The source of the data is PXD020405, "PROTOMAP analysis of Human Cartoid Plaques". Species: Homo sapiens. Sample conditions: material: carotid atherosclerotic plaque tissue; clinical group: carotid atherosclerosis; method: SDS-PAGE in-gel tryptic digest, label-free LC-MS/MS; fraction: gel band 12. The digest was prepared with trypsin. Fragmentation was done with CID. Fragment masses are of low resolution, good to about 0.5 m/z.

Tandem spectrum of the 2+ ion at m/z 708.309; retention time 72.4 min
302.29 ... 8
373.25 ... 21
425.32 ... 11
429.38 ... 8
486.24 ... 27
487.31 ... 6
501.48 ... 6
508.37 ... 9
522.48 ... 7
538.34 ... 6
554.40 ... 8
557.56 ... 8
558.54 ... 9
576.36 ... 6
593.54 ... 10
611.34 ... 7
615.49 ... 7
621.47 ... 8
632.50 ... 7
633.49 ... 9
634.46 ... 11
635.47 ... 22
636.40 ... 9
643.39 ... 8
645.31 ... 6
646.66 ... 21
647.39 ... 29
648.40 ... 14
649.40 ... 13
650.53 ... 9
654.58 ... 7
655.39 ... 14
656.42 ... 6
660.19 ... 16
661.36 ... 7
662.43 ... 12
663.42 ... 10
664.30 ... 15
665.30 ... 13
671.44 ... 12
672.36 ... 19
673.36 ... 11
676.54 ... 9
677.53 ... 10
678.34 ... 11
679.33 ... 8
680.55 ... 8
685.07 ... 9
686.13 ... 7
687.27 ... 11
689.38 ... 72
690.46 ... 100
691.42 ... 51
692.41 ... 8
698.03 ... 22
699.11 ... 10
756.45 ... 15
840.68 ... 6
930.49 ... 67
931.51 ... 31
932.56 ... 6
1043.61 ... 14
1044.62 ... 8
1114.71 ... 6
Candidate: DDAAIC[Propionamide]TTEYSR
Chance of being right: 0.90
Modified residues: propionamide on C6 | Molecular formula: C57H90N16O24S | Calculated mass: 1414.6035 Da | Explained intensity: 27% | Backbone bonds with an ion: 8 of 11 | Protein: Laminin subunit alpha-5 (LAMA5, O15230) | Residues whose order the peaks leave open: Y10-R12
Assigned peaks: 302.29 is b3, 373.25 is b4, 425.32 is y3, 486.24 is b5, 487.31 is b5+i, 522.48 is y8^2, 554.40 is y4, 593.54 is y10^2, 655.39 is y5, 656.42 is y5+i, 756.45 is y6, 930.49 is y7, 931.51 is y7+i, 1043.61 is y8, 1044.62 is y8+i, 1114.71 is y9